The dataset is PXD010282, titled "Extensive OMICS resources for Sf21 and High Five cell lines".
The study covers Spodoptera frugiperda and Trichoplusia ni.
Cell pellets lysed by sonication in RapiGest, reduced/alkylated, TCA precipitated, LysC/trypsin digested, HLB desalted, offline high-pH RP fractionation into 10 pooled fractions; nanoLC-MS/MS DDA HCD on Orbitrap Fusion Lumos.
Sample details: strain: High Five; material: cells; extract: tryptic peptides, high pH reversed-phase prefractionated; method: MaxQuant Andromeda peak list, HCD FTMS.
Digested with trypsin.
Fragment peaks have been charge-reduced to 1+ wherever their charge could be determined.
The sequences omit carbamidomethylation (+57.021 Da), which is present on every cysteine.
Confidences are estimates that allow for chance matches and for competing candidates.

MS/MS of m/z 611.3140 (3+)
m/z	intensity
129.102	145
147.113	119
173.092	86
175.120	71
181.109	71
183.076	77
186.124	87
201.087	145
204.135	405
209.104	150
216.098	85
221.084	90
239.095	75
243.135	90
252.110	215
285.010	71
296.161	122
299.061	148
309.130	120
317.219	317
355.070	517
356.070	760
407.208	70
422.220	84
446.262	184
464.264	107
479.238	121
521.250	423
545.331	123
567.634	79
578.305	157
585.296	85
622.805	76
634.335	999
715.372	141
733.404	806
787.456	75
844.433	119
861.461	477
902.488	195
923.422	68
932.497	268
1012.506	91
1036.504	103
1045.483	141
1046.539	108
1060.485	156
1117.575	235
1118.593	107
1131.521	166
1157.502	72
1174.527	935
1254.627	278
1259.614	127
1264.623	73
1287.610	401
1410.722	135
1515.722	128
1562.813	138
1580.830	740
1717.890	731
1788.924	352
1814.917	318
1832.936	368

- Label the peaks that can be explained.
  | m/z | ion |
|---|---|
| 147.11 | y_1 +K |
| 204.14 | y_2 +G |
| 317.22 | y_3 +L |
| 446.26 | y_4 +E |
| 545.33 | y_5 +V |
| 787.46 | y_7 +EI |
| 902.49 | y_8 +D |
| 1117.58 | y_10 +SQ |
| 1254.63 | y_11 +H |
| 1410.72 | y_13 +GV |
| 1580.83 | y_15 +GI |
| 1717.89 | y_16 +H |
| 252.11 | b_2 +(carb)-AH |
| 309.13 | b_3 +G |
| 422.22 | b_4 +I |
| 479.24 | b_5 +G |
| 578.31 | b_6 +V |
| 715.37 | b_7 +H |
| 1045.48 | b_10 +SQD |
| 1174.53 | b_11 +E |
| 1287.61 | b_12 +I |
| 1515.72 | b_14 +VE |
| 129.10 | y_1-H2O |
| 186.12 | y_2-H2O |
| 1562.81 | y_15-H2O |
| 1157.50 | b_11-NH3 |
| 1259.61 | a_12 |
| 216.10 | int SQ |
| 243.14 | int EI |

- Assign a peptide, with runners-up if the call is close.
  (carb)-AHGIGVHSQDEIVELGK
Estimated confidence: 0.85

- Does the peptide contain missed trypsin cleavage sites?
  None were missed.

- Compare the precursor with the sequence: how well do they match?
  The error is -1.2 ppm relative to the theoretical m/z of 611.3148.

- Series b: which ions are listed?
  b2, b3, b4, b5, b6, b7, b10, b11, b12 and b14.

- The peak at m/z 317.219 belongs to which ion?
  Identity of m/z 317.219: y_3 - the last 3 residues (LGK), charge 1+.